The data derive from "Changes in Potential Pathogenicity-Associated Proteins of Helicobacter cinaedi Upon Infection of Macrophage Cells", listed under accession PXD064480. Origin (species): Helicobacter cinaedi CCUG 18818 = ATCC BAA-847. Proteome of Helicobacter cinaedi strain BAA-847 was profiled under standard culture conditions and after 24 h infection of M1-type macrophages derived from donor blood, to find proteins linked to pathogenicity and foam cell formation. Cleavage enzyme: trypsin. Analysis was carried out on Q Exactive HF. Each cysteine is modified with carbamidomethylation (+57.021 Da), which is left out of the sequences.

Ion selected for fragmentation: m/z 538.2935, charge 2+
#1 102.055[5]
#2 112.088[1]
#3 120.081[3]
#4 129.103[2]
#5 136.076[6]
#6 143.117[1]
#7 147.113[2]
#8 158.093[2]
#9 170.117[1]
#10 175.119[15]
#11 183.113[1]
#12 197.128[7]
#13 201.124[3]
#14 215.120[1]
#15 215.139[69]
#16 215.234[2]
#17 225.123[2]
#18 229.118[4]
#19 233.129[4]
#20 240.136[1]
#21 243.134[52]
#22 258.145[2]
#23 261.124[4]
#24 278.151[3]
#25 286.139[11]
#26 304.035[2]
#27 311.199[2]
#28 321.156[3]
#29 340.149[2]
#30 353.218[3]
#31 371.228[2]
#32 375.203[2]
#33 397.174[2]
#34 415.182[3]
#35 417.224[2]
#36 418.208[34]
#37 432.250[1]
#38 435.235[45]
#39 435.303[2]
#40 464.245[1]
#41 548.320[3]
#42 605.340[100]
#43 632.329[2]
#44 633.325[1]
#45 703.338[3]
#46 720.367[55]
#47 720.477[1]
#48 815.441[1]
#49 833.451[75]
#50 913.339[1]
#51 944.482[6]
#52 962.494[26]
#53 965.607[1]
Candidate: IEIDGIPYR
Reliability: 99%
Modifications: none
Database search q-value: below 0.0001
Organism: Helicobacter cinaedi
Residues whose order the peaks leave open: P7-Y8
Ion assignments: y1 at 175.119, y3 at 435.235, y4 at 548.320, y5 at 605.340, y6 at 720.367, y7 at 833.451, y8 at 962.494, b2 at 243.134, y1-NH3 at 158.093, y2-NH3 at 321.156, y3-H2O at 417.224, y3-NH3 at 418.208, y6-NH3 at 703.338, y7-H2O at 815.441, y8-H2O at 944.482, b2-H2O at 225.123, a2 at 215.139, internal ID-CO at 201.124, internal ID at 229.118, internal PY-CO at 233.129, internal PY at 261.124, internal IDG at 286.139, internal EIDG at 415.182, immonium E at 102.055, immonium R-NH3 at 112.088, immonium Y at 136.076